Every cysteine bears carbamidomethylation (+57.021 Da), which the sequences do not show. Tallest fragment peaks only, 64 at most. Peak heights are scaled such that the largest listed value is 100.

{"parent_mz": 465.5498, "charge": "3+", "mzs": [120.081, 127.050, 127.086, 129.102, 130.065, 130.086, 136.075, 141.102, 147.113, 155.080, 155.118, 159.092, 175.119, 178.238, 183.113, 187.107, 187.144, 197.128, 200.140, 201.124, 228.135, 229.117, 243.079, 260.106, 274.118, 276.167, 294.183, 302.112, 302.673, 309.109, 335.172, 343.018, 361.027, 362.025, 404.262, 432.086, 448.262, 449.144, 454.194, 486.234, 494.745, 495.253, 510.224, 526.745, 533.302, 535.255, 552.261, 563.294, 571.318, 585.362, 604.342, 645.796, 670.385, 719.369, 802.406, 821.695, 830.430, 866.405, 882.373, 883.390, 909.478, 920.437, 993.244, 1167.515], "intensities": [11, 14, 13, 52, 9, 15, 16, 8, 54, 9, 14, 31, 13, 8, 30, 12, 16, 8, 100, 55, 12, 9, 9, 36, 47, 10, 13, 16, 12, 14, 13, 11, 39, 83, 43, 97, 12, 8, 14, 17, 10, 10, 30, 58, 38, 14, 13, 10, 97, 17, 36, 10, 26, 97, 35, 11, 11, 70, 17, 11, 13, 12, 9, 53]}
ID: NLDWM(ox)DAETRK
Reliability: 99%
Mods: oxidation on M5 | Chemical formula: C58H91N17O21S | Error: -1.5 ppm | Matched intensity: 42% | Backbone bonds with an ion: 8 of 10 | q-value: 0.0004 | Residues the ladder does not order: N1-L2, T9-R10
Peak identities:
129.102  y1-H2O
130.086  y1-NH3
147.113  y1
159.092  imm W
200.140  a2
228.135  b2
302.673  y5++
404.262  y3
494.745  y8-CH4SO++
526.745  y8++
533.302  y4
604.342  y5
719.369  y6
802.406  y7-CH4SO
866.405  y7
1167.515  y9

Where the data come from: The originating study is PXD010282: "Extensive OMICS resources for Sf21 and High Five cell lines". Species in the dataset: Spodoptera frugiperda and Trichoplusia ni. Experimental condition: strain: High Five; material: cells; extract: tryptic peptides, high pH reversed-phase prefractionated; method: MaxQuant Andromeda peak list, HCD FTMS. Protein cleavage by trypsin. Fragments with a clear isotope pattern were recalculated as singly charged ions.